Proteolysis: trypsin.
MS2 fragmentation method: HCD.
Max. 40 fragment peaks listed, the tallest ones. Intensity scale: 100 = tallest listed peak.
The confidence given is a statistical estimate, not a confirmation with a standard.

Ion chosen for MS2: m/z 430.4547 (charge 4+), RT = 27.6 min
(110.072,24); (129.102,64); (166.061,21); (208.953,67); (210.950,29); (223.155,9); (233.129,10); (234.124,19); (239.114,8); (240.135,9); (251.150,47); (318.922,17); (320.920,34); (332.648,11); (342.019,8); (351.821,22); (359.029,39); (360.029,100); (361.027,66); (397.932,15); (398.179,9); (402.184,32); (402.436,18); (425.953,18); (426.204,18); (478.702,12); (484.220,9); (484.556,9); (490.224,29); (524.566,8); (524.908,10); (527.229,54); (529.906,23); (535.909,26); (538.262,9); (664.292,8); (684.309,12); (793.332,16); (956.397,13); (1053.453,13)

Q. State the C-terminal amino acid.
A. Lysine, written K.

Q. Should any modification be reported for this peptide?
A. Yes, carbamidomethylation on C10, deamidation on N11 and carbamidomethylation on C13.

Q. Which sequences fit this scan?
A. IHTGEKPFIC(+57.02)N(+0.98)GC(+57.02)GK
Confidence in the match: high

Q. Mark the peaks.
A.
129.10 y1-H2O
527.23 y9++
251.15 b2
402.18 y14++++
490.22 y13+++
535.91 y14+++
110.07 imm(H)
402.44 y14++++ M+1
426.20 precursor-NH3++++
425.95 precursor-H2O++++
1053.45 y9
956.40 y8
478.70 y8++
684.31 y12++
524.91 b14+++
538.26 b5
223.16 a2